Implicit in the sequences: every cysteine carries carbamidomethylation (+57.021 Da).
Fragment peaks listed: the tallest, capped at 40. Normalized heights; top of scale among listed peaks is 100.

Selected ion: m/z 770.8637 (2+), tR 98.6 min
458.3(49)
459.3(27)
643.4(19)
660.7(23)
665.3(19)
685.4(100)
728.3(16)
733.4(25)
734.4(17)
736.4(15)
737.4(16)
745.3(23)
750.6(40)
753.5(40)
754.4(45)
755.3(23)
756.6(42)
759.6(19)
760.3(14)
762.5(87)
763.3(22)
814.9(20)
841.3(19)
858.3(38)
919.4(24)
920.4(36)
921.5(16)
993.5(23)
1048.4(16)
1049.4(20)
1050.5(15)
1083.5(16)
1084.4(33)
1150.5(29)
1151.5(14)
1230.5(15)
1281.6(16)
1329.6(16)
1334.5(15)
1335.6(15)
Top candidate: YDITEFENAPVDK
Posterior probability: 0.90
Could also be: none found
Elemental formula: C69H101N15O25 | Calculated monoisotopic mass: 1539.7093 Da | Explained intensity: 12% | Backbone bonds with an ion: 4 of 12 | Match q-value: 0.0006 | Organism: Magallana gigas
Marked peaks:
458.3(49) (y4)
459.3(27) (?)
643.4(19) (y6)
660.7(23) (?)
665.3(19) (?)
685.4(100) (?)
728.3(16) (?)
733.4(25) (?)
734.4(17) (?)
736.4(15) (?)
737.4(16) (?)
745.3(23) (?)
750.6(40) (?)
753.5(40) (?)
754.4(45) (?)
755.3(23) (?)
756.6(42) (?)
759.6(19) (?)
760.3(14) (?)
762.5(87) (?)
763.3(22) (?)
814.9(20) (?)
841.3(19) (?)
858.3(38) (?)
919.4(24) (y8)
920.4(36) (?)
921.5(16) (?)
993.5(23) (?)
1048.4(16) (y9)
1049.4(20) (?)
1050.5(15) (?)
1083.5(16) (b9)
1084.4(33) (?)
1150.5(29) (?)
1151.5(14) (?)
1230.5(15) (?)
1281.6(16) (?)
1329.6(16) (?)
1334.5(15) (?)
1335.6(15) (?)

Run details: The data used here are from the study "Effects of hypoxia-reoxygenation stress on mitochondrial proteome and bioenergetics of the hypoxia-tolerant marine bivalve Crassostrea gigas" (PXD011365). Sampled organism(s): Magallana gigas. Sample conditions: material: gill mitochondria; extract: phosphoprotein-enriched mitochondrial proteins. The digestion used trypsin. Fragmentation method: CID. Low-resolution MS/MS; allow 0.5 m/z on fragment masses.